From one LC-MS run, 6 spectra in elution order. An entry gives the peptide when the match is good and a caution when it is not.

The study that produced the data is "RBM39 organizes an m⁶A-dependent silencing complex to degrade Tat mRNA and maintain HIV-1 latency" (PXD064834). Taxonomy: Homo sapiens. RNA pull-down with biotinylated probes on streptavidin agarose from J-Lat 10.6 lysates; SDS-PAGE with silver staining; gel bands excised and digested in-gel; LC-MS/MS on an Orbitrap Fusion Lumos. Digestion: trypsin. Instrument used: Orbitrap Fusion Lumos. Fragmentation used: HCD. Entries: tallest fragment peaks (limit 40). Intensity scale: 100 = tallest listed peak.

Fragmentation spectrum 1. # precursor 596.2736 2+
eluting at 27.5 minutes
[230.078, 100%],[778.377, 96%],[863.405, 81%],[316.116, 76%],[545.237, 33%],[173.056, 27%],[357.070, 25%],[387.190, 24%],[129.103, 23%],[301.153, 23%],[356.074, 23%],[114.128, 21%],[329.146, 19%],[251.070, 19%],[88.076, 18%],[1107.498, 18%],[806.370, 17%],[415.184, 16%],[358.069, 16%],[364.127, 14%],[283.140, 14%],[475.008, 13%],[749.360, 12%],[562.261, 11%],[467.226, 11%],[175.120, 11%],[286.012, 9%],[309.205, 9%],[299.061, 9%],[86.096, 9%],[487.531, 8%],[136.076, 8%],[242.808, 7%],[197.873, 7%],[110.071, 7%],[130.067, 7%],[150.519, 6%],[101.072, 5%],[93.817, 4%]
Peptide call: (fo)-SGGVGGSNTNWK (speculative)
Matched peaks:
- y6+, 749.36
- y8+, 863.41
- b2+, 173.06
- b3+, 230.08
- b4+, 329.15
- y1-H2O+, 129.10
- a4+, 301.15

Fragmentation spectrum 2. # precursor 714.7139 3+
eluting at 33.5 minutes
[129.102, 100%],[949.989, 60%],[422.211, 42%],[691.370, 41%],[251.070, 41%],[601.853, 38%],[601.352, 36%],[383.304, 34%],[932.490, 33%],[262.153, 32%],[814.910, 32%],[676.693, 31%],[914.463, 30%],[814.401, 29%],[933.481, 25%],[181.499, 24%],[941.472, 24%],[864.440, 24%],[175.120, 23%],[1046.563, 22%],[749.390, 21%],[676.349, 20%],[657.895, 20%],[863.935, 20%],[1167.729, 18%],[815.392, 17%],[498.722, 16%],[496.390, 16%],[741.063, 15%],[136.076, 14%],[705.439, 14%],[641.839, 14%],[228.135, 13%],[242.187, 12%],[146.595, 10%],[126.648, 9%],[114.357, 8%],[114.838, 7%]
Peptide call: IKATVMDVKPVDYREYGR picked at isotope +2 (good)
Matched peaks:
- y1+, 175.12
- y6++, 422.21
- y10++, 641.84
- y11++, 691.37
- y13++, 814.40
- y14++, 863.94
- y15++, 914.46
- y16++, 949.99
- y17+++, 676.35
- b2+, 242.19
- y16-NH3++, 941.47
- imm(Y), 136.08
- y14++ M+1, 864.44

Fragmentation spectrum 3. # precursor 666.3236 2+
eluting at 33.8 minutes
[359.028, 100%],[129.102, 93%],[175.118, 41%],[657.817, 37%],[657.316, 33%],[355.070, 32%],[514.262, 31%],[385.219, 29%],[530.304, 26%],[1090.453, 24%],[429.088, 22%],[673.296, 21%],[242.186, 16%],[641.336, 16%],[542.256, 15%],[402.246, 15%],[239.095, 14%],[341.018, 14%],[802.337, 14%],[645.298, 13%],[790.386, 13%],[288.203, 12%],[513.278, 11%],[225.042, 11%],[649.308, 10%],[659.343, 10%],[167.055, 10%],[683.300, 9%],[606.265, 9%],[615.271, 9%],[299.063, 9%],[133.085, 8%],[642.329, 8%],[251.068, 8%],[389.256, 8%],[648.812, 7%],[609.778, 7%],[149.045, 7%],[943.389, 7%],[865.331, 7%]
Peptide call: IKFEMEQNLR, carrying an aluminium ion in place of three protons (+23.958 Da) at an undetermined site (good)
Matched peaks:
- y1+, 175.12
- y2+, 288.20
- y3+, 402.25
- y4+, 530.30
- y5+, 659.34
- y6+, 790.39
- y7+, 943.39
- y8+, 1090.45
- y9++, 609.78
- b2+, 242.19
- b3+, 389.26
- b4+, 542.26
- b5+, 673.30
- b6+, 802.34
- y3-NH3+, 385.22
- y4-NH3+, 513.28
- y5-H2O+, 641.34
- a4+, 514.26
- a5+, 645.30
- parent-H2O++, 657.32
- parent-H2O++ M+1, 657.82

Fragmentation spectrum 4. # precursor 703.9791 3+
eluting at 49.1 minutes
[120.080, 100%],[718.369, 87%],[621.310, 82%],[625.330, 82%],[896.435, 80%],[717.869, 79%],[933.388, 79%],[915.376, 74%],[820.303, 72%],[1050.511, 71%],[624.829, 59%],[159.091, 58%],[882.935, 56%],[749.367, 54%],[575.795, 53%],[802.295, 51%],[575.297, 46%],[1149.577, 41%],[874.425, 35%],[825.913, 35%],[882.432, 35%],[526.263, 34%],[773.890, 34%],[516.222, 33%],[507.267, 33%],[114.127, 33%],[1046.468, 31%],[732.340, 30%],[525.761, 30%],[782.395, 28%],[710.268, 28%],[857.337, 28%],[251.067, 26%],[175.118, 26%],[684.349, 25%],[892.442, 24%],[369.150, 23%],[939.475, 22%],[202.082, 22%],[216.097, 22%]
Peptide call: DKNEQAFEEVFQNANFR with an aluminium ion in place of three protons (+23.958 Da); the site is not settled (tentative)
Matched peaks:
- y1+, 175.12
- y4+, 507.27
- y5+, 621.31
- y6+, 749.37
- y7+, 896.44
- b6+, 710.27
- b7+, 857.34
- y6-NH3+, 732.34
- imm(F), 120.08

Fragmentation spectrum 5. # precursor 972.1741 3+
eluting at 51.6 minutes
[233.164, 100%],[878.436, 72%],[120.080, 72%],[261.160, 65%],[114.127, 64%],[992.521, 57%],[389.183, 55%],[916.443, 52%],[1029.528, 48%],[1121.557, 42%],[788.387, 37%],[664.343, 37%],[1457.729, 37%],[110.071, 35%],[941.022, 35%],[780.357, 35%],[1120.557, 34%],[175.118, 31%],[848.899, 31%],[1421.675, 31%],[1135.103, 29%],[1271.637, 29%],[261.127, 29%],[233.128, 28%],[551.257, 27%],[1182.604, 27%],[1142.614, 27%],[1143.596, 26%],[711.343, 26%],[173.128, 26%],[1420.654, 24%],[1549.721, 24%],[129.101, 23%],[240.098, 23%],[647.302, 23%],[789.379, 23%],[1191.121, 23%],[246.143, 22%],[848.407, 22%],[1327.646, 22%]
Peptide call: FLEQQNQVLQTKWELLQQVD(-h2o)TSTR (speculative)
Matched peaks:
- y1+, 175.12
- y7+, 788.39
- y8+, 916.44
- y9+, 1029.53
- y10+, 1142.61
- y12+, 1457.73
- y19++, 1135.10
- b2+, 261.16
- b14-NH3++, 878.44
- a2+, 233.16
- imm(F), 120.08

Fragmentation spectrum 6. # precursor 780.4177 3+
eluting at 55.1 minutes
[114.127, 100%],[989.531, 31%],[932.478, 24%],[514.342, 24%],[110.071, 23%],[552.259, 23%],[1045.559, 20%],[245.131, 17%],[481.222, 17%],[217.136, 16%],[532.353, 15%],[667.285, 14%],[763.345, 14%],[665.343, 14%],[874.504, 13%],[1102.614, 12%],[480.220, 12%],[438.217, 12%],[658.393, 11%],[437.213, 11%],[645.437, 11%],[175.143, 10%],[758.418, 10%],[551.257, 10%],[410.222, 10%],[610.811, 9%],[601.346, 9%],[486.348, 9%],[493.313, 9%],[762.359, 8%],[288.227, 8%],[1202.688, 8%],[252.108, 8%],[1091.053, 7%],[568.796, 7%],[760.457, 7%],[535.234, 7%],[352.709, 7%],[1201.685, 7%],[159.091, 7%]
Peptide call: (me2)-IITHPNFNGNTLDNDIMLIK(me2) (good)
Matched peaks:
- y1+, 175.14
- y2+, 288.23
- y4+, 532.35
- y5+, 645.44
- y6+, 760.46
- y7+, 874.50
- y8+, 989.53
- y9+, 1102.61
- b4+, 493.31
- b6++, 352.71
- b10++, 568.80
- y4-H2O+, 514.34
- y19-NH3++, 1091.05
- b11-NH3++, 610.81
- a1+, 114.13
- int(IM-CO), 217.14
- int(IM), 245.13
- imm(H), 110.07